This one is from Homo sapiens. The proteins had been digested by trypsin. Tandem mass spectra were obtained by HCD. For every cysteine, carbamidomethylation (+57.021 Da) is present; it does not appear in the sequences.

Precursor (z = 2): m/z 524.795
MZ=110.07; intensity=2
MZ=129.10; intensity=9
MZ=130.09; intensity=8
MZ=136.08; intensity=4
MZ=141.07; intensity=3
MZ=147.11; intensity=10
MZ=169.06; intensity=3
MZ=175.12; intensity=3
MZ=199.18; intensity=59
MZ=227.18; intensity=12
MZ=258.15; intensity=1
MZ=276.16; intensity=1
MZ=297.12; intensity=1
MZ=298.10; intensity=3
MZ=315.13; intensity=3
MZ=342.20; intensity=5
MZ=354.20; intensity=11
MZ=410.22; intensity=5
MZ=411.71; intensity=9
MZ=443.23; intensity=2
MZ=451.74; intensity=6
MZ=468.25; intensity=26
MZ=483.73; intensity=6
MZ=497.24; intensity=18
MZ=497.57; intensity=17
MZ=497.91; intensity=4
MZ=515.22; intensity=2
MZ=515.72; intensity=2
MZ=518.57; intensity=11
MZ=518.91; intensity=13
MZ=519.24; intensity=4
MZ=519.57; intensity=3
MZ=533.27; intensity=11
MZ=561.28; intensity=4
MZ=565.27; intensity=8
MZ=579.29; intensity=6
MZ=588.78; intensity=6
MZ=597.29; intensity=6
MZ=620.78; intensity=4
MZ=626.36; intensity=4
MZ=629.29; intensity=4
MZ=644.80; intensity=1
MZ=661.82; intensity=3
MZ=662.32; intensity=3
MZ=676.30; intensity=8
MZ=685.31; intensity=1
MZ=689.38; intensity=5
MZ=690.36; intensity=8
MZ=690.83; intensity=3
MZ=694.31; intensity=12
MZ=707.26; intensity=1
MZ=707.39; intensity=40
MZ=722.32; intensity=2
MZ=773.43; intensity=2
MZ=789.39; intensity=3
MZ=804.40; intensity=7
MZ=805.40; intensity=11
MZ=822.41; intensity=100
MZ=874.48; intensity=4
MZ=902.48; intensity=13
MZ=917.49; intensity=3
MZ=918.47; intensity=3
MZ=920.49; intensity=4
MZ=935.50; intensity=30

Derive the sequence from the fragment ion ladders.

The precursor m/z of 524.795 at charge 2+ translates to a neutral mass of 1047.575 Da.

y ions read from the C-terminal end; the starting point is water plus a proton (19.018):
y1 147.11: +128.09 = K
y2 276.16: +129.05 = E
y ion 707.39: +431.23 = a gap of unknown composition
y ion 822.41: +115.02 = D
y ion 935.50: +113.09 = L/I
Between the last y ion and the whole peptide (MH+): 113.08 = L/I

From the N-terminus, the b series, with one proton (1.007) as its origin:
b2 227.18: +226.17 = perhaps L/I + L/I
b3 342.20: +115.02 = D
b5 626.36: +284.16 = a gap consistent with Q + R
b6 773.43: +147.07 = F
b7 902.48: +129.05 = E
Interval from the last b ion to the full peptide (MH+ less H2O): 128.09 = K

Combined: LLD<gap 284.16>FEK. These steps give only the mass of each gap. Each L may be isoleucine.

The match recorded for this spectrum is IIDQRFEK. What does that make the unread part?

QR weighs 284.160, for the gap of 284.16.
Whole peptide: calculated 1047.571 Da, measured 1047.575.

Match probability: 99%
Identified fragments:
mz,ion
147.11,y1 +K
276.16,y2 +E
707.39,y5 +QRF
354.20,y5²⁺
822.41,y6 +D
411.71,y6²⁺
935.50,y7 +I
468.25,y7²⁺
227.18,b2 +II
342.20,b3 +D
626.36,b5 +QR
773.43,b6 +F
902.48,b7 +E
129.10,y1-H2O
130.09,y1-NH3
258.15,y2-H2O
690.36,y5-NH3
804.40,y6-H2O
917.49,y7-H2O
918.47,y7-NH3
443.23,b7-NH3²⁺
199.18,a2
874.48,a7
561.28,int. QRFE